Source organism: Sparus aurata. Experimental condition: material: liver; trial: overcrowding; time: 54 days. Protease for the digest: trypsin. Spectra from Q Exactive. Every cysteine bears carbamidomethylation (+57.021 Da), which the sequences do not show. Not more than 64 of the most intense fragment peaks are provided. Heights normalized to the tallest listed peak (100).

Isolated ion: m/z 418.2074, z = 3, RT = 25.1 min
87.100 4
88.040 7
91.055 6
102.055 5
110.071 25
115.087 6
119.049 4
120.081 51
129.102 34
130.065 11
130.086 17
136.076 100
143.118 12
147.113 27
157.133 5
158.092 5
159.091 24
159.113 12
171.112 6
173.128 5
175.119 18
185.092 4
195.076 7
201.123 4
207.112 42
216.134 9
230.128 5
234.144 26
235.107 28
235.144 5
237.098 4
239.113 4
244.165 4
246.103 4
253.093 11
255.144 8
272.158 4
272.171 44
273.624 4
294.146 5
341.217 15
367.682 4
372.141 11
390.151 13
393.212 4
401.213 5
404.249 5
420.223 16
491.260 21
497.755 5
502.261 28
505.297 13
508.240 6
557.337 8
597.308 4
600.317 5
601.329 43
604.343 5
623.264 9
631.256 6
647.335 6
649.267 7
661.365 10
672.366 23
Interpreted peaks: 147.113: y1 +K; 234.144: y2 +S; 420.223: y3 +W; 491.260: y4 +A; 604.343: y5 +L; 661.365: y6 +G; 253.093: b2 +DH; 390.151: b3 +H; 246.103: b4 2+ +T; 649.267: b6 +TG; 129.102: y1-H2O; 130.086: y1-NH3; 216.134: y2-H2O; 372.141: b3-H2O; 237.098: b4-H2O 2+; 631.256: b6-H2O; 88.040: a1; 272.158: int(TGL); 110.071: imm(H); 159.091: imm(W)
Matches:
1. DHHTTGLAWSK	99%
Share of listed intensity explained: 32%; Cleavages seen: 9 of 10; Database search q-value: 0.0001; Protein: Adenylyl cyclase-associated protein (CAP1, A0A671U7N5); Species: Sparus aurata; Neutral mass: 1251.600 Da; Residues the ladder does not order: D1-H2